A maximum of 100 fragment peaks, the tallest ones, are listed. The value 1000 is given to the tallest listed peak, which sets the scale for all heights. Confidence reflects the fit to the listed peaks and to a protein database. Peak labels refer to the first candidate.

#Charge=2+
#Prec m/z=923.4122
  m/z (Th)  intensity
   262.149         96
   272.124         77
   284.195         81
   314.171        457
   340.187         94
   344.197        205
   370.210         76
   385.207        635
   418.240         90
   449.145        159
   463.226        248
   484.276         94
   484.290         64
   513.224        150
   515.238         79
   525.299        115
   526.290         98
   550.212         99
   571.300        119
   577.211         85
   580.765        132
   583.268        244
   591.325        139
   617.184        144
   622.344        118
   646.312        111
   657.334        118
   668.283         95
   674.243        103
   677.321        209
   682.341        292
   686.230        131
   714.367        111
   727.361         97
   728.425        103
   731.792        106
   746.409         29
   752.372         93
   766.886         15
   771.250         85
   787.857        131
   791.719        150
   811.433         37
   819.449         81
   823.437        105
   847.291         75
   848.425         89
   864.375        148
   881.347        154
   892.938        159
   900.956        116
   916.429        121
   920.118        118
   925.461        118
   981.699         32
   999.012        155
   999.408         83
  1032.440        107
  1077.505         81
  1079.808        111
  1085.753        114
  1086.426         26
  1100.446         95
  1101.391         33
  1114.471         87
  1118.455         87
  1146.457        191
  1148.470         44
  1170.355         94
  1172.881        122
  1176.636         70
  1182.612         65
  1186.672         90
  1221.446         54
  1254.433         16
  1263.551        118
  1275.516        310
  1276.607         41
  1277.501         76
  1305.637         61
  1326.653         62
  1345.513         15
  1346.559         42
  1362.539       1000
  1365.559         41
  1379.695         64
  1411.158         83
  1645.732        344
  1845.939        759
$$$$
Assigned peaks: 262.149 = y2 | 463.226 = y4 | 677.321 = y6 | 1146.457 = y11 | 1275.516 = y12 | 1362.539 = y13 | 1645.732 = y16 | 314.171 = b3 | 385.207 = b4 | 484.276 = b5 | 571.300 = b6 | 1345.513 = y13-NH3 | 682.341 = b7-H2O | 1365.559 = b14-H2O | 284.195 = int LAV
Possible identities:
* AELAVSED(-h2o)GEGEDVSNSR, about even, 40%
* AELAVSEDGE(-h2o)GEDVSNSR, less likely, 25%
* AELAVSEDGEGE(-h2o)DVSNSR, less likely, 20%
Protein's organism: Mus musculus; Precursor neutral mass: 1844.810 Da

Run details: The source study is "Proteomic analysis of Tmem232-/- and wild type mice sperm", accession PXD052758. Species of origin: Mus musculus. Recorded for this sample: material: sperm from caudal epididymis; time: 8 weeks old; multiplexed genotypes: Tmem232 knockout and wild type. Enzyme used for proteolysis: trypsin. Instrument of acquisition: timsTOF Pro. Processing: isotope clusters collapsed and converted to charge 1; other peaks left as measured.